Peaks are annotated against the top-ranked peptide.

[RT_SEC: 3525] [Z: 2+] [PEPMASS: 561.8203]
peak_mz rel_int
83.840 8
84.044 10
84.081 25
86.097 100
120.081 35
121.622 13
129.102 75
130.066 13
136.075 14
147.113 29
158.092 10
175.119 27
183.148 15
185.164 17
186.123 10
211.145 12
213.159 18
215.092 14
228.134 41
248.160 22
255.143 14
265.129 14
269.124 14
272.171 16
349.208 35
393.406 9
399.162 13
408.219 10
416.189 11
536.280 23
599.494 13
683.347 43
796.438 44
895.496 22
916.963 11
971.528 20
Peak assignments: 175.119 is y1 +R; 272.171 is y2 +P; 536.280 is y4 +TY; 683.347 is y5 +F; 796.438 is y6 +L; 895.496 is y7 +V; 228.134 is b3 +AGV; 158.092 is y1-17; 255.143 is y2-17; 185.164 is int VL-28; 213.159 is int VL; 86.097 is Imm-L/I; 120.081 is Imm-F; 136.075 is Imm-Y
Top candidate: AGVVLFTYPR, 99%
Modifications: none
Elemental formula: C54H83N13O13
Calculated monoisotopic mass: 1121.6233 Da
Error: +2.4 ppm
Explained intensity: 52%
Bond coverage: 6 of 9
Protein match: thioredoxin-dependent peroxiredoxin (ASPBRDRAFT_127518, A0A1L9UII2)
Protein positions: 78-87
Taxon: Aspergillus brasiliensis
Observed mass: 1121.626 Da
Order taken from the database: A1-V3, T7-Y8

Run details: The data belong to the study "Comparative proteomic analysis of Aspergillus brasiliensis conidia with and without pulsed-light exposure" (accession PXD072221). Taxon: Aspergillus brasiliensis CBS 101740. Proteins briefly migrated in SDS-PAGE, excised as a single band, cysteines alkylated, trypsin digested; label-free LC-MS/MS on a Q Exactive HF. The sample: strain: CBS 101740; material: conidia; treatment: pulsed light; dose: 1.24 J/cm2. Protease: trypsin. Spectrometer: Q Exactive HF.